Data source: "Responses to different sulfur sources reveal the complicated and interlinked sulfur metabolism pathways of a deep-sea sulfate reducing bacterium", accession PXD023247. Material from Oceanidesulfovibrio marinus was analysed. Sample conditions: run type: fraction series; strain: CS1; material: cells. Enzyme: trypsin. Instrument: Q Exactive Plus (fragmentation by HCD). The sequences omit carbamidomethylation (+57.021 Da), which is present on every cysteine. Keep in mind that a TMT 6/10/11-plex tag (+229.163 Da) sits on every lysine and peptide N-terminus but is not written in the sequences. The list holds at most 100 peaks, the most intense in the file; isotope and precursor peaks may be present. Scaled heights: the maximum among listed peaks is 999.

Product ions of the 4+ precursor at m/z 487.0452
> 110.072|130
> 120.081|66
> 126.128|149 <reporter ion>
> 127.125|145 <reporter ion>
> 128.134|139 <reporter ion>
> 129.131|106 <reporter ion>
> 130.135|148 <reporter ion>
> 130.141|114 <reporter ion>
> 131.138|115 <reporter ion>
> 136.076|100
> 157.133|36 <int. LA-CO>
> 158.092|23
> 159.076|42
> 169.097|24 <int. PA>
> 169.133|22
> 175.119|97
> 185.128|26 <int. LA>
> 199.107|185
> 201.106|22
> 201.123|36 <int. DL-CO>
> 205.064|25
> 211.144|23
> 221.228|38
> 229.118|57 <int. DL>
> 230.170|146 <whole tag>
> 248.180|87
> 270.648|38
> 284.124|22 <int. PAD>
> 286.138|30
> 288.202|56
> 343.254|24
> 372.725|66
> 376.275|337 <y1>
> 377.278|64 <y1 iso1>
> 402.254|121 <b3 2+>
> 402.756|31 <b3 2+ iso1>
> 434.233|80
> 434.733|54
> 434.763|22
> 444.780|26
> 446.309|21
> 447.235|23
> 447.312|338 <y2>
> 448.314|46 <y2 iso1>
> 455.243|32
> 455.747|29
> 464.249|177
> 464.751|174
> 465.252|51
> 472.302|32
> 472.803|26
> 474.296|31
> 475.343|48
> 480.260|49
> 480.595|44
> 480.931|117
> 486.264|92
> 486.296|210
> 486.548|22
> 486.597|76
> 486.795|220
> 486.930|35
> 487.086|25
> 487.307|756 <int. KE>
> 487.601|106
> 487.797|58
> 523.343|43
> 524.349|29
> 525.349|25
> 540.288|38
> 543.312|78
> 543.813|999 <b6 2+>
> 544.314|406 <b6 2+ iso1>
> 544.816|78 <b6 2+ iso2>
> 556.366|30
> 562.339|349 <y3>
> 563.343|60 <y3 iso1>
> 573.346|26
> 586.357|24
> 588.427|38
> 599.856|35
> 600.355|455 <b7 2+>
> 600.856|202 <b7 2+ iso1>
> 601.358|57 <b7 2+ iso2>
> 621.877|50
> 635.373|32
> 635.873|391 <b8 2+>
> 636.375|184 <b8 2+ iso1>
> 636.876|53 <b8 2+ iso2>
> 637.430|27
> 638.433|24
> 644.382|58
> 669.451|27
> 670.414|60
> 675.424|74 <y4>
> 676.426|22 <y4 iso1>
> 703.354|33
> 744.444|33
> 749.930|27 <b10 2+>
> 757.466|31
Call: SKEPADLALDAK
Match probability: 0.99
PTMs: only the fixed ones
Elemental formula: C78[13C]12H152N17[15N]3O26
Intensity explained: 63%
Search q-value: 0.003
Protein match: PTS sugar transporter subunit IIA (DQK91_20885, A0A6P1ZCG2)
Residues: 124-135
Order taken from the database: S1-E3, P4-D6